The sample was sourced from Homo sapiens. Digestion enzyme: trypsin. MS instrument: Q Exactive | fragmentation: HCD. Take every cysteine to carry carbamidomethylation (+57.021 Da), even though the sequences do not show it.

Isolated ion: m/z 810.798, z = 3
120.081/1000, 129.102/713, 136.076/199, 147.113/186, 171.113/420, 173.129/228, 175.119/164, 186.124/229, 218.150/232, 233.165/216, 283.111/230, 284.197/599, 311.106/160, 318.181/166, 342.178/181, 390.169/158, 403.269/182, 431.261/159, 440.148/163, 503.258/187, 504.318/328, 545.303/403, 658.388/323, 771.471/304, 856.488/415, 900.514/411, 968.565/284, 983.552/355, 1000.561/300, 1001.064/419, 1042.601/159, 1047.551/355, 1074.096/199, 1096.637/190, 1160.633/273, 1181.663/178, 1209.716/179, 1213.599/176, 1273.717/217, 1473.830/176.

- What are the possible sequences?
  IGLFGGAGVGKTVLIM(+15.99)ELINNVAK (confident)

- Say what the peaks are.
  m/z 147.113: y1
m/z 218.150: y2
m/z 658.388: y6
m/z 771.471: y7
m/z 900.514: y8
m/z 1047.551: y9
m/z 1160.633: y10
m/z 1273.717: y11
m/z 1473.830: y13
m/z 1074.096: y21++
m/z 171.113: b2
m/z 284.197: b3
m/z 431.261: b4
m/z 545.303: b6
m/z 1000.561: b20++
m/z 129.102: y1-H2O
m/z 983.552: y9-CH4SO
m/z 1096.637: y10-CH4SO
m/z 1209.716: y11-CH4SO
m/z 403.269: a4
m/z 186.124: int GK
m/z 318.181: int GLF
m/z 342.178: int INN
m/z 390.169: int IM(+15.99)E
m/z 120.081: imm(F)
m/z 1001.064: b20++ isotope

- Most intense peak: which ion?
  Identity of m/z 120.081: imm(F) - the immonium ion of phenylalanine.